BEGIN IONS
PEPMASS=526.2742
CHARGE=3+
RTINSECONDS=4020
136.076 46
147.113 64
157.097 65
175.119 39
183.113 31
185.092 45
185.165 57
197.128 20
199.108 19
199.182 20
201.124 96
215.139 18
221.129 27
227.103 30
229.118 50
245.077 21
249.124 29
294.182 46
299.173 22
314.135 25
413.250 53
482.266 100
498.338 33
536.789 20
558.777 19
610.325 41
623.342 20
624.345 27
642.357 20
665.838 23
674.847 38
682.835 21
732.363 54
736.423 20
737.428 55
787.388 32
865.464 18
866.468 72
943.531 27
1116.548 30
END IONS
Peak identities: 147.11 y1 +K | 943.53 y9 | 536.79 y10 2+ +E | 610.33 y11 2+ +F | 674.85 y12 2+ +E | 732.36 y13 2+ +D | 229.12 b2 +LD | 665.84 y12-H2O 2+ | 201.12 a2
Candidates:
1. LDEFESSAHKTGKK: probable
Mods: none
Molecular formula: C68H109N19O24
Mass error: +7.3 ppm
Matched intensity: 28%
Observed mass: 1575.801 Da
Residues whose order the peaks leave open: S6-K13

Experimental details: The sample: organism: Pseudodiploria strigosa; material: coral nubbin (tissue with skeleton). Enzyme: trypsin. The experiment used Orbitrap Fusion Lumos as its mass spectrometer.